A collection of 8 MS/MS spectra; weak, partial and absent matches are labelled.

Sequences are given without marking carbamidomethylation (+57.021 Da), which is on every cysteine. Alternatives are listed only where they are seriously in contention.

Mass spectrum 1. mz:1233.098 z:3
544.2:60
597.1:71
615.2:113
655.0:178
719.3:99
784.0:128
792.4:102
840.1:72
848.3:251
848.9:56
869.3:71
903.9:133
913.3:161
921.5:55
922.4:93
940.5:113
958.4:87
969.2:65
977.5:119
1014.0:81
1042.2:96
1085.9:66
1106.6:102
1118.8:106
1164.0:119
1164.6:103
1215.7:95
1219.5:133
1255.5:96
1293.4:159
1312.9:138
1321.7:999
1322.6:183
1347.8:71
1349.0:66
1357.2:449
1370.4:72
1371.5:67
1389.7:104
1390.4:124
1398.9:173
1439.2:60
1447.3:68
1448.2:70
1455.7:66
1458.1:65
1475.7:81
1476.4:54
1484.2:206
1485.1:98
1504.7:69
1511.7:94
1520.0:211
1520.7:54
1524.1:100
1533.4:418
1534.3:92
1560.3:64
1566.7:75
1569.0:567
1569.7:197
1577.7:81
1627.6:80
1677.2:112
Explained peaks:
544.2	b5-H2O
615.2	b6-H2O
655.0	y11^2+
719.3	y12^2+
784.0	y13^2+
792.4	y7
848.3	y14^2+
921.5	y8
958.4	b10-H3PO4
977.5	y16^2+
1042.2	y17^2+
1106.6	y18^2+
1164.0	y19^2+
1219.5	y20-H2O^2+
1293.4	y21^2+
1321.7	y22^2+
1357.2	y23^2+
1447.3	y24^2+
1455.7	y25-H3PO4^2+
1484.2	y26-H3PO4^2+
1504.7	y25^2+
1524.1	y26-H2O^2+
1533.4	y26^2+
1566.7	y13
1569.0	y27^2+
1627.6	y29-H3PO4^2+
Peptide call: ESETDAGNT(+79.97)AGEEDEEEEEEEEEEEGDDKKDD
ID confidence: probable
Modifications: phosphorylation on T9 | Chemical formula: C138H206N35O82P | Monoisotopic mass: 3696.2763 Da | Precursor neutral mass: 3696.272 Da

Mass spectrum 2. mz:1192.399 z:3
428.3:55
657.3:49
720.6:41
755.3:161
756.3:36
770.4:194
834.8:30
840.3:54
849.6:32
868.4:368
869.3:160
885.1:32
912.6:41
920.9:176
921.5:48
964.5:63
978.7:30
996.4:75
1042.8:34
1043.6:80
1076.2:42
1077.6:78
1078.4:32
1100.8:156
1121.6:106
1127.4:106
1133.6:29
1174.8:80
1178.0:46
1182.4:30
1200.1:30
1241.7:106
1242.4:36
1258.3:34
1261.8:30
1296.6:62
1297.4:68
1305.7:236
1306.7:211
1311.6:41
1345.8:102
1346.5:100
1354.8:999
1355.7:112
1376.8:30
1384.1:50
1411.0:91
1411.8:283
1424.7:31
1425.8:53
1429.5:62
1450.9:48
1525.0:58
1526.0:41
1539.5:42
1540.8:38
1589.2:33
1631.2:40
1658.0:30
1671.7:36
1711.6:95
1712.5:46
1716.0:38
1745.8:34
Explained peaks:
428.3	b4-H3PO4
657.3	b6-H3PO4
755.3	b6
756.3	b6 isotope
770.4	b7-H3PO4 or y13^2+
868.4	b7
869.3	b7 isotope
920.9	y16^2+
964.5	y8
996.4	b9-H3PO4
1077.6	b9-NH3
1078.4	b9-NH3 isotope
1100.8	y19^2+
1182.4	b20-H2O^2+
1200.1	b21-H3PO4^2+
1241.7	y21^2+
1305.7	y23-H3PO4^2+ or y22^2+
1345.8	y23-H2O^2+ or y23-NH3^2+
1354.8	y23^2+
1411.0	y24^2+
1424.7	y12
1539.5	y13
1711.6	y15
1712.5	y15 isotope
Peptide call: RMGT(+79.97)NDLPET(+79.97)TDDEEGDDDDDDDEDEEEAK
ID confidence: possible
Also possible: RMGT(+79.97)NDLPETT(+79.97)DDEEGDDDDDDDEDEEEAK, possible
Precursor neutral mass: 3574.175 Da

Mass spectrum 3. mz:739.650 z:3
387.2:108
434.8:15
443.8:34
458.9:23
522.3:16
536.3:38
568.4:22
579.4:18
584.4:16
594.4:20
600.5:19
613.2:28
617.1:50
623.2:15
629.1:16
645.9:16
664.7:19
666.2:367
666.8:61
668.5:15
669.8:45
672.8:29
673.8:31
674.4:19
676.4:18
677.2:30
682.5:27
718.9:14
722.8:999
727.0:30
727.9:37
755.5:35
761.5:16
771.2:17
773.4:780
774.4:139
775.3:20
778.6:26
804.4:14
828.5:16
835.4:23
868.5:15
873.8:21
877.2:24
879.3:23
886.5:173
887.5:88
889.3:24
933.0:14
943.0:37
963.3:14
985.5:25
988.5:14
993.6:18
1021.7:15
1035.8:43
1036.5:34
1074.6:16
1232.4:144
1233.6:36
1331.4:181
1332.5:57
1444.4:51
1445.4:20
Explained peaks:
387.2	y7^2+
443.8	y8^2+
536.3	b4
666.2	b11^2+
672.8	y12^2+
673.8	b12-H3PO4^2+
722.8	b12^2+ or y13^2+
755.5	y7-H2O
773.4	y7
774.4	y7 isotope
879.3	b15^2+
886.5	y8
887.5	y8 isotope
985.5	y9
1232.4	b10
1331.4	b11
1332.5	b11 isotope
1444.4	b12
1445.4	b12 isotope
Peptide call: (-17.03)-QTS(+79.97)RAS(+79.97)VDDEVLPTDEIAK
ID confidence: possible
Also possible: (-17.03)-QT(+79.97)SRAS(+79.97)VDDEVLPTDEIAK, unlikely; (-17.03)-QT(+79.97)S(+79.97)RASVDDEVLPTDEIAK, unlikely
Precursor neutral mass: 2215.928 Da

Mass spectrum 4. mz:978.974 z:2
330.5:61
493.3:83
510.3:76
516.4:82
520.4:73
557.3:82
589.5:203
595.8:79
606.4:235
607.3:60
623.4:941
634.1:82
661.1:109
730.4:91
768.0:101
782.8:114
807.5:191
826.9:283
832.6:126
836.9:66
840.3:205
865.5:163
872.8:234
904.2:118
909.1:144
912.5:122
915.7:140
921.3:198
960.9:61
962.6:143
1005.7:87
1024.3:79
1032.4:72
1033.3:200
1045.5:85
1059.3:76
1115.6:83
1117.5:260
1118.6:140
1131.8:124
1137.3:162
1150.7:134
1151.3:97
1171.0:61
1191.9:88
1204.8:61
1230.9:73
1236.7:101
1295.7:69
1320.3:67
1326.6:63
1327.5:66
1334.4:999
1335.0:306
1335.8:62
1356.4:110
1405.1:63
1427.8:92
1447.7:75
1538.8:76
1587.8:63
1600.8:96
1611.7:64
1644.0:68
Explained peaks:
493.3	b5-NH3
510.3	b5
606.4	b6-NH3
607.3	b6-NH3 isotope
623.4	b6
807.5	b8
840.3	y9
904.2	b9
1117.5	b12
1118.6	b12 isotope
1150.7	y13
1236.7	y15-H3PO4
1334.4	y15
1427.8	b16
1447.7	y16
Peptide call: INPQGIPSPAAAPAAAAT(+79.97)AST
ID confidence: likely
Also possible: INPQGIPSPAAAPAAAATAS(+79.97)T, unlikely
Precursor neutral mass: 1955.933 Da

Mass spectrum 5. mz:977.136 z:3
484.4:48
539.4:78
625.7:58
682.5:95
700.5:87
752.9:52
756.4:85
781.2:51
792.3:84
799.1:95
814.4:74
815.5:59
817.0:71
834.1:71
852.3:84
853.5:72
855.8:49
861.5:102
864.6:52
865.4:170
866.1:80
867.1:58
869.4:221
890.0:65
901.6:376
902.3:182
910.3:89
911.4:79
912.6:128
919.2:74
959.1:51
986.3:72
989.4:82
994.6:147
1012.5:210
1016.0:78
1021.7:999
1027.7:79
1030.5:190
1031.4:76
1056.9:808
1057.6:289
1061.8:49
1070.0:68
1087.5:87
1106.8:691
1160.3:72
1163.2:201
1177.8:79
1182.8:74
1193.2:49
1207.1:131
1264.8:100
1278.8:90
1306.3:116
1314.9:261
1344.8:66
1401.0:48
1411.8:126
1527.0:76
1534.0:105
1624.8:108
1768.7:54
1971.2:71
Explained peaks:
700.5	b7-H2O
756.4	y13^2+
792.3	y14^2+
814.4	y7-H3PO4
865.4	y15^2+
901.6	y17-H3PO4^2+
912.6	y7
1012.5	b11-H2O or y19-H2O^2+
1021.7	y19^2+
1030.5	b11
1031.4	b11 isotope
1056.9	y20^2+
1087.5	b12
1106.8	y21^2+
1163.2	y22^2+
1278.8	b26-H3PO4^2+
1314.9	y25^2+
Peptide call: STLTDSLVAAAGIM(+15.99)AVEQAGDARLT(+79.97)DTR
ID confidence: possible
Also possible: STLTDSLVAAAGIM(+15.99)AVEQAGDARLTDT(+79.97)R, unlikely
Precursor neutral mass: 2928.386 Da

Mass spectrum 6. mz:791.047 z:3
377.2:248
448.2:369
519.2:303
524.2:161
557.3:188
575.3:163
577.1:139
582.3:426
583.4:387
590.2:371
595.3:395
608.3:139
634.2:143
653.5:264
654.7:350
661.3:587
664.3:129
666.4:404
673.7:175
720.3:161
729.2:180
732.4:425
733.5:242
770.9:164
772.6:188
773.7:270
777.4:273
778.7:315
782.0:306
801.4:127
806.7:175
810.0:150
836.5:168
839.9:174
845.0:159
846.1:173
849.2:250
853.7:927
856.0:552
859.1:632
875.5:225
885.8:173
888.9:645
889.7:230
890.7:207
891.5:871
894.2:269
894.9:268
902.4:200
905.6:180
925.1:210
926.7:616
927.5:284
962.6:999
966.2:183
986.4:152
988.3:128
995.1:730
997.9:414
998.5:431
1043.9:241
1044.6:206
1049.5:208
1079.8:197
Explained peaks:
377.2	y3
448.2	y4
519.2	y5
524.2	b7
590.2	y6
595.3	b8
654.7	y14^2+
661.3	y7
664.3	b16^2+
666.4	b9
732.4	y8
733.5	y8 isotope
770.9	b19^2+
853.7	y19^2+
856.0	b21^2+
875.5	y21-H3PO4^2+
888.9	y20^2+
891.5	b22^2+
902.4	y10
905.6	b12
962.6	b24^2+
995.1	y24-H3PO4^2+ or y23^2+
997.9	b25^2+
1043.9	y24^2+
1044.6	y12
1079.8	y25^2+
Peptide call: AAAAPAAAAPAASAS(+79.97)PAAAVAAAAADDK
ID confidence: probable
Also possible: AAAAPAAAAPAAS(+79.97)ASPAAAVAAAAADDK, unlikely
Modifications: phosphorylation on S15 | Chemical formula: C97H160N29O38P | Monoisotopic mass: 2370.1217 Da | Precursor neutral mass: 2370.119 Da

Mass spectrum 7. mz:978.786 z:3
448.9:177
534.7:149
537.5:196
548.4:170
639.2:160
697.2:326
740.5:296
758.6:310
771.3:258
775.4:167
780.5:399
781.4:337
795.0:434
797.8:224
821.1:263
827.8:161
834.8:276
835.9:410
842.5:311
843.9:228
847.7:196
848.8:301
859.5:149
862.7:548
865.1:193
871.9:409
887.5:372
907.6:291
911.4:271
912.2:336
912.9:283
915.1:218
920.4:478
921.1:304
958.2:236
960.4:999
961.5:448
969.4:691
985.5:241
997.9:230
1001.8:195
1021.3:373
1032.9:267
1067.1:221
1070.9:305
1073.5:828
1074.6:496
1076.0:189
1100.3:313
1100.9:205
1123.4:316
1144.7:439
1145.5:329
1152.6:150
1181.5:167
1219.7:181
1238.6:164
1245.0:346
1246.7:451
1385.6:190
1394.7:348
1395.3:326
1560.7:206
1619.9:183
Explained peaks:
537.5	y12^2+
771.3	y9-NH3
775.4	y18-H2O^2+
871.9	y21-H3PO4^2+
921.1	y21^2+
997.9	y23^2+
1073.5	y12
1074.6	y12 isotope
1144.7	y13
1181.5	b14
1245.0	b30^2+
1385.6	b33-H2O^2+
1394.7	b33^2+
Peptide call: LSVGPGGM(+15.99)PGAPGSSVS(+79.97)AGGAAPSTAAGAAGGWK
ID confidence: unlikely
Also possible: LSVGPGGM(+15.99)PGAPGSS(+79.97)VSAGGAAPSTAAGAAGGWK, unlikely; LSVGPGGM(+15.99)PGAPGS(+79.97)SVSAGGAAPSTAAGAAGGWK, unlikely
Precursor neutral mass: 2933.336 Da

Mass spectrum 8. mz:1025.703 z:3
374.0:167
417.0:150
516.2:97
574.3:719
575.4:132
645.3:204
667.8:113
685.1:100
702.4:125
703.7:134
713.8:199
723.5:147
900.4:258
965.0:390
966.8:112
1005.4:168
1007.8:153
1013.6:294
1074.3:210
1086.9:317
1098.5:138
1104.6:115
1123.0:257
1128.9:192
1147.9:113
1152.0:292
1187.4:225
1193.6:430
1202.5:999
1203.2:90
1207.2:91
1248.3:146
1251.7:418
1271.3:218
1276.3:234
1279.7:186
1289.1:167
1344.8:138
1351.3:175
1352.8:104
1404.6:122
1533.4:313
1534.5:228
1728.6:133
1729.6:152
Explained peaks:
516.2	b5
574.3	y6
575.4	y6 isotope
645.3	b6
702.4	y7
900.4	y17^2+
965.0	y18^2+
1074.3	b20-H3PO4^2+
1086.9	y20^2+
1123.0	b20^2+
1187.4	b21^2+
1202.5	b22-H3PO4^2+
1248.3	a11
1251.7	b22^2+
1276.3	b11
1279.7	b24-H3PO4^2+
1289.1	y24-H3PO4^2+
1404.6	b12
1533.4	b13
1534.5	b13 isotope
Peptide call: AAEEDEEEEDEQEGGS(+79.97)EDADEQPGTSGR
ID confidence: probable
Modifications: phosphorylation on S16 | Chemical formula: C114H172N33O65P | Monoisotopic mass: 3074.0906 Da | Precursor neutral mass: 3074.087 Da

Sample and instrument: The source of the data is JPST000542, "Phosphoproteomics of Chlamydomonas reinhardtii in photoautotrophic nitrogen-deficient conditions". Proteolysis: trypsin. Instrument used: LTQ Orbitrap. Fragment masses are of low resolution, good to about 0.5 m/z.